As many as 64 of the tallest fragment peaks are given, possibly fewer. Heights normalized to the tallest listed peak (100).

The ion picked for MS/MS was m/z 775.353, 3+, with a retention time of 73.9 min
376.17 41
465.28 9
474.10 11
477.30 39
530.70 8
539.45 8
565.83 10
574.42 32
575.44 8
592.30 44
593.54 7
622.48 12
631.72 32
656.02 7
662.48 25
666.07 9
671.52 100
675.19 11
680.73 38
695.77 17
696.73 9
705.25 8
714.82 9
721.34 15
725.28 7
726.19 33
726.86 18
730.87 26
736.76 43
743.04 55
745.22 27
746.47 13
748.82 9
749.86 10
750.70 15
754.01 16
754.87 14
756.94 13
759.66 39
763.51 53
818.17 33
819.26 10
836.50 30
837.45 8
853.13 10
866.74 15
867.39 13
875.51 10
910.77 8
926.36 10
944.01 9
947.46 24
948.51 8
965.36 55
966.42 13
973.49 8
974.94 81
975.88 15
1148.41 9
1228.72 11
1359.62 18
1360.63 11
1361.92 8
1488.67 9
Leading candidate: [TMT6plex]-ESSES[Phospho]TNTTIEDEDTK[TMT6plex]
Assignment confidence: doubtful
Next best: [TMT6plex]-ESSEST[Phospho]NTTIEDEDTK[TMT6plex] (doubtful); [TMT6plex]-ESS[Phospho]ESTNTTIEDEDTK[TMT6plex] (doubtful); [TMT6plex]-ES[Phospho]SESTNTTIEDEDTK[TMT6plex] (doubtful)
Species: Mus musculus
Assignments for the leading candidate:
376.17 y1
477.30 y2
592.30 y3
631.72 b10-H3PO4 2+ or y9-H2O 2+
662.48 b4
671.52 b10-H2O 2+
680.73 b10 2+
695.77 b11-H3PO4 2+
721.34 y4
743.04 precursor-H3PO4 3+
745.22 b11 2+
748.82 y11 2+
818.17 b13-H3PO4 2+
836.50 y5
837.45 y5 iso1
866.74 b13 2+
875.51 b14-H3PO4 2+
926.36 b15-H3PO4 2+
947.46 y6-H2O
948.51 y6-H2O iso1
965.36 y6
966.42 y6 iso1
974.94 b15 2+
1148.41 b9-H3PO4
1359.62 b10
1360.63 b10 iso1
1488.67 b11

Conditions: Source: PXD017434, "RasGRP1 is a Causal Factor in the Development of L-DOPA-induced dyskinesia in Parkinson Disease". Origin (species): Mus musculus. Recorded for this sample: material: striatum; treatment: L-DOPA; extract: phosphopeptide enrichment (Fe-NTA). Proteolysis was carried out with trypsin. Mass spectrometer Orbitrap Fusion, fragmentation CID. Fragment m/z values are accurate only to about 0.5.